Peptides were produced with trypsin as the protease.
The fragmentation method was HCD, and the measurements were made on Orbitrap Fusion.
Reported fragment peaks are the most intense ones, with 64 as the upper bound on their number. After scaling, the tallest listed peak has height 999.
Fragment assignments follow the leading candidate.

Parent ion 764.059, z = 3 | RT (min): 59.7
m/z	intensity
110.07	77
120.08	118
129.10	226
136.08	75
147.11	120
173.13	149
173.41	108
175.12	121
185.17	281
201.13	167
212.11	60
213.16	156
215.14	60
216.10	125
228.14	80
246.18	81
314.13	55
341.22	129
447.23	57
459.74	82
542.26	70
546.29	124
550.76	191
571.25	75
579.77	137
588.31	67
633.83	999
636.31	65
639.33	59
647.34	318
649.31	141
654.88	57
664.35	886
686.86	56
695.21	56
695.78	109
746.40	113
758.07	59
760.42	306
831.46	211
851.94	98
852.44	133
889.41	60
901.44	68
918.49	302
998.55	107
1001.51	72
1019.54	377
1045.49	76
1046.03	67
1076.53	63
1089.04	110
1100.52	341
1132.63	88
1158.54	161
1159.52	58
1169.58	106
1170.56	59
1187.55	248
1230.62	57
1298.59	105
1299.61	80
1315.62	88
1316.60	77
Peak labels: 175.12 y1 +R; 546.29 y4 +SHF; 647.34 y5 +T; 760.42 y6 +I; 831.46 y7 +A; 918.49 y8 +S; 459.74 y8²⁺; 1019.54 y9 +T; 1132.63 y10 +L; 851.94 y15²⁺; 1089.04 y20²⁺; 201.13 b2 +LS; 588.31 b6; 901.44 b9 +PTD; 1158.54 b11 +QE; 579.77 b11²⁺; 636.31 b12²⁺ +L; 686.86 y12-NH3²⁺; 173.13 a2; 110.07 immonium H; 120.08 immonium F; 852.44 y15²⁺+i
Top candidate: LSGDSKPTDQELTSAITSHFR, probability 0.99
Modifications: none | Intensity explained: 35% | Bonds covered: 12 of 20 | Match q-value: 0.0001 | Residues whose order the peaks leave open: G3-K6, P7-D9, Q10-E11, S18-F20